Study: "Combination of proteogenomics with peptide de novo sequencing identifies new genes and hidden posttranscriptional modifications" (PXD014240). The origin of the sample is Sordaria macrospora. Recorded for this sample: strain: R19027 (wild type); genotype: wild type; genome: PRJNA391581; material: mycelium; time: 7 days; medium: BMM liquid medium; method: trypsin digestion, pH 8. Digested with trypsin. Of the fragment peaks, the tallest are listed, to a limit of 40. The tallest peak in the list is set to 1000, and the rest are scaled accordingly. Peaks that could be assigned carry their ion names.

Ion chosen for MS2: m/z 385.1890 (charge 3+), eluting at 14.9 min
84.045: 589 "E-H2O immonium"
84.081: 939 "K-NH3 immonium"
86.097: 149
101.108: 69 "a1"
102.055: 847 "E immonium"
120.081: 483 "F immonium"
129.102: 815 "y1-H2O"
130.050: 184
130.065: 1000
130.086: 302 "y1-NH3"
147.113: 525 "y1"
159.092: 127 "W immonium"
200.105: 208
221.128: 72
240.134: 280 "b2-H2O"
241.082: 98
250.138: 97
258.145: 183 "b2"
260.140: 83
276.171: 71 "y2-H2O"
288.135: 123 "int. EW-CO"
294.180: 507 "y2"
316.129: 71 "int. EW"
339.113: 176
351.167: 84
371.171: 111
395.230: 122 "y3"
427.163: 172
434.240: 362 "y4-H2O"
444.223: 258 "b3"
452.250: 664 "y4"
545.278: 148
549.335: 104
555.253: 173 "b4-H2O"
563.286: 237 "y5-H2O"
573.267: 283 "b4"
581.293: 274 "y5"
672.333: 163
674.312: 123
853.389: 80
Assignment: KEWEEGTFK
Probability: 99%
Modified residues: none
Theoretical neutral mass: 1152.5451 Da
Precursor mass error: +0.0 ppm
Source protein: argininosuccinate lyase (SMACR_03590, A0A8S9A7M6)
Location: 76-84
Order not shown by the fragments: K1-E2